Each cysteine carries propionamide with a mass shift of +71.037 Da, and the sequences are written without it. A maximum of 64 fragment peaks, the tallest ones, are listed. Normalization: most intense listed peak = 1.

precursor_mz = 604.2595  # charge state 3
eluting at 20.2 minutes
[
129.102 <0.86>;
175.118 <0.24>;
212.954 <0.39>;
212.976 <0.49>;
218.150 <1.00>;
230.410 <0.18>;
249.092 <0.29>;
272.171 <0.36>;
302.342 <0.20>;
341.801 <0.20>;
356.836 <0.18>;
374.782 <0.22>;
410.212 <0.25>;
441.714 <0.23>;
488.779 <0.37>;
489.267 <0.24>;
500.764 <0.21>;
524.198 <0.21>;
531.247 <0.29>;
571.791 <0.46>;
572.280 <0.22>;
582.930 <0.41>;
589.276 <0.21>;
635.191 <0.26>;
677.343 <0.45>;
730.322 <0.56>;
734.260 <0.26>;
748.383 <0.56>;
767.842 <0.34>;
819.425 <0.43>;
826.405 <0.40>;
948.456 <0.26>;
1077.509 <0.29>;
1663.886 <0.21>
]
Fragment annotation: y2 +AK (218.150), y6 (677.343), y7 +A (748.383), y8 +A (819.425), y8++ (410.212), y9 +E (948.456), y10 +E (1077.509), y15++ (767.842), b6 (635.191), b7 +V (734.260), y1-H2O (129.102), a2 (249.092)
Top candidate: M[Oxidation]EDGGEVEEAASEKDAK
Certainty: almost certain
PTMs: oxidation on M1
Molecular formula: C71H115N19O34S
Monoisotopic mass: 1809.7575 Da
Share of listed intensity explained: 45%
Cleavages seen: 8 of 16
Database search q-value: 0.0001
Protein: 17S U2 SnRNP complex component HTATSF1 (HTATSF1, A0A3Q1ML81)
Neutral mass: 1809.757 Da

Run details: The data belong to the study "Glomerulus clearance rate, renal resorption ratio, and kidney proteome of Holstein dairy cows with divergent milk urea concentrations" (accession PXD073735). The sample was sourced from Bos taurus. Conditions of this sample: strain: German Holstein; material: kidney cortex and medulla; medium: total mixed ration, 15% crude protein. Proteins were digested with trypsin. Recorded on Q Exactive HF.